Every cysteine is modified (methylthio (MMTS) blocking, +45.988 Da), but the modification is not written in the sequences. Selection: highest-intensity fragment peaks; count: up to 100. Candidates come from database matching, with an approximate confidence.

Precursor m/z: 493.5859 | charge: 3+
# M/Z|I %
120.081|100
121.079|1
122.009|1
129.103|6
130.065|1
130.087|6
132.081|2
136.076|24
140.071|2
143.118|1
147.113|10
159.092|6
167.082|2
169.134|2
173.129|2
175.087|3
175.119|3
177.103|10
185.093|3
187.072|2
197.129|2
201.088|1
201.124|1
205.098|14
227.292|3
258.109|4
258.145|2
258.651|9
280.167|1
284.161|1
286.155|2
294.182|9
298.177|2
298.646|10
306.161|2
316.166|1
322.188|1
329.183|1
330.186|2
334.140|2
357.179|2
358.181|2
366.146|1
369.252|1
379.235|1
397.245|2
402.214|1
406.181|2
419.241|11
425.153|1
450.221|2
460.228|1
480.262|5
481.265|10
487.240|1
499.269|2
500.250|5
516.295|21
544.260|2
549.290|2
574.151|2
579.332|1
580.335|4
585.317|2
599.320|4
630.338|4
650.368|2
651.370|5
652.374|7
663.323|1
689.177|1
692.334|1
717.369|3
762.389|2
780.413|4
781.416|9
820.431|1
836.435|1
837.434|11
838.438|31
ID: VPSIW(+15.99)YSNPPFR (confidence 0.90)
PTMs: oxidation on W5
Chemical formula: C71H99N17O18
Calculated monoisotopic mass: 1477.7354 Da
Share of listed intensity explained: 51%
Bonds covered: 10 of 11
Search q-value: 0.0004
Neutral mass: 1477.736 Da
Assignments: 120.08 F immonium, 136.08 Y immonium, 159.09 W immonium, 167.08 PS-H2O internal, 169.13 a2, 173.13 SI-CO internal, 175.12 y1, 185.09 PS internal, 197.13 b2, 201.12 SI internal, 258.65 y4++, 280.17 PSI-H2O internal, 284.16 b3, 298.18 PSI internal, 316.17 IW(+15.99) internal, 322.19 y2, 366.15 W(+15.99)Y internal, 369.25 a4, 379.24 b4-H2O, 397.25 b4, 402.21 y3-NH3, 419.24 y3, 499.27 y4-NH3, 500.25 PSIW(+15.99) internal, 516.30 y4, 599.32 b5, 630.34 y5, 717.37 y6, 762.39 b6

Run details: The sample was taken from Arabidopsis thaliana. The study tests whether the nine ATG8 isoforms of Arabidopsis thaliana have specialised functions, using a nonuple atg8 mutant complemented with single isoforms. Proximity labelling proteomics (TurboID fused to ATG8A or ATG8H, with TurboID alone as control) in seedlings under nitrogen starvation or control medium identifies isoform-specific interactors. Recorded for this sample: strain: Col-0; material: seedlings, 7-day-old; extract: streptavidin pull-down of biotinylated proteins, on-bead trypsin digest. Enzyme: trypsin. MS/MS on Orbitrap Exploris 480, fragmentation by HCD.